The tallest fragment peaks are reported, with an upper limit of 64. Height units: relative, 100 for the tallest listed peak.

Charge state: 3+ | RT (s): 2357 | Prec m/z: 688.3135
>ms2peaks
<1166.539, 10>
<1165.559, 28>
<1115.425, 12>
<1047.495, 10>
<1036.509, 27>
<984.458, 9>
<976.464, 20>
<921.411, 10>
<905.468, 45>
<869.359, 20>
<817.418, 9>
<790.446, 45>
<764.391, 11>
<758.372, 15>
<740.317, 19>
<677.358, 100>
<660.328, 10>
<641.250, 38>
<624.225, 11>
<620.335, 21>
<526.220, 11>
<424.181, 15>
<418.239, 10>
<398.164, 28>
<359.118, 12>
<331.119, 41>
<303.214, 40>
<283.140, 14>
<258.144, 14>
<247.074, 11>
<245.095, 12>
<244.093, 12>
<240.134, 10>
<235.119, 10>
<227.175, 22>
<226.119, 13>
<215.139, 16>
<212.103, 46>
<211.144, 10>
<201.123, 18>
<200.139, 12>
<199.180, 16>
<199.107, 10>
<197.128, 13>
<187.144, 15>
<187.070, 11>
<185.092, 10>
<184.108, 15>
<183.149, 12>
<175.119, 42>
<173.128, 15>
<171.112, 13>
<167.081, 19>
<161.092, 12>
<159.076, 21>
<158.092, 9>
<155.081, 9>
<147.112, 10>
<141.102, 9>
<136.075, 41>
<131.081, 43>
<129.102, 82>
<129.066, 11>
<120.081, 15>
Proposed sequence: SAPNADQDVEMDLGSTEKR, high, 99%
PTMs: none
Formula: C82H135N25O35S
Monoisotopic mass: 2061.9273 Da
Precursor mass error: -4.2 ppm
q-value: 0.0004
Precursor neutral mass: 2061.919 Da
Order not shown by the fragments: S1-A2, P3-V9, S15-E17
Fragment assignments: 677.36 is y6, 790.45 is y7, 905.47 is y8, 131.08 is a2, 175.12 is y1, 303.21 is y2, 641.25 is int PNADQD, 398.16 is int PNAD, 1165.56 is y10, 1036.51 is y9, 620.34 is y5, 159.08 is b2, 424.18 is b5-17, 258.14 is int LGS, 283.14 is int APN, 359.12 is int DQD, 240.13 is int LGS-18, 660.33 is y6-17, 158.09 is y1-17

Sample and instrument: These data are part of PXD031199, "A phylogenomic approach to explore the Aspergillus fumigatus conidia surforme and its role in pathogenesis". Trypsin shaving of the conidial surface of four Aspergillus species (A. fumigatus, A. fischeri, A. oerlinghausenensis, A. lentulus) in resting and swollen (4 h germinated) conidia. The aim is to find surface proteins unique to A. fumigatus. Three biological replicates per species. Experimental condition: material: conidial surface peptides (trypsin shaving); medium: potato dextrose agar. Digestion: trypsin. Note that the instrument was Q Exactive HF.